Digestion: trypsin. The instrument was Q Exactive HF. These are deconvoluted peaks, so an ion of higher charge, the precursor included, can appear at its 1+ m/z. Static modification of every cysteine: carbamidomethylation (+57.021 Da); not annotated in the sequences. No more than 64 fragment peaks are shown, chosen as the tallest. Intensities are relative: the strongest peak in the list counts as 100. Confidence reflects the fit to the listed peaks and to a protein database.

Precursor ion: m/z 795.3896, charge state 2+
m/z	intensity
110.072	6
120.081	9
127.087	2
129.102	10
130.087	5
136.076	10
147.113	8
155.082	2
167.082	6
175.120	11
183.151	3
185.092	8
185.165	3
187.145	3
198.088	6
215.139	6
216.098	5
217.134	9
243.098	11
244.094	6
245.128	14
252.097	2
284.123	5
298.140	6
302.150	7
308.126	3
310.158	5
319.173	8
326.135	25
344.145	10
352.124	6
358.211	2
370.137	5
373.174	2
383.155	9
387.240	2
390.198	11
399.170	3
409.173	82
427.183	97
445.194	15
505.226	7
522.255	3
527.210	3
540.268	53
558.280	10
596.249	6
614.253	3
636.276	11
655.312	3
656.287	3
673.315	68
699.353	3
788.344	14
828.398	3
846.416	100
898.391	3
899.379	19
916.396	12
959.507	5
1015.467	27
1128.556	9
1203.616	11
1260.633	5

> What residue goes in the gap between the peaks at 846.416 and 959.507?
The gap amounts to 113.091; the matching residue is leucine or isoleucine (L/I) at residue mass 113.084.

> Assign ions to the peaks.
120.081 is imm. F | 175.120 is y1 | 198.088 is b3-H2O | 216.098 is b3 | 302.150 is y3-NH3 | 319.173 is y3 | 358.211 is int. PFI | 370.137 is b5-NH3 | 614.253 is b7-NH3 | 636.276 is y6 | 828.398 is y8-H2O | 846.416 is y8 | 959.507 is y9 | 1203.616 is y11 | 1260.633 is y12

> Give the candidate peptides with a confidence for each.
GGTNGPFIPIGMESGR
Assignment confidence: firm, 99%

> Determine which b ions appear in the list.
b3.

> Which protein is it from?
Vacuolar protein sorting-associated protein (SMACR_09548, A0A8S8ZY54), residues 3106 to 3121.

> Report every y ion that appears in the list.
y1, y3, y6, y8, y9, y11 and y12.

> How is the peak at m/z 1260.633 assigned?
m/z 1260.633 is y12: the last 12 residues (GPFIPIGMESGR), charge 1+.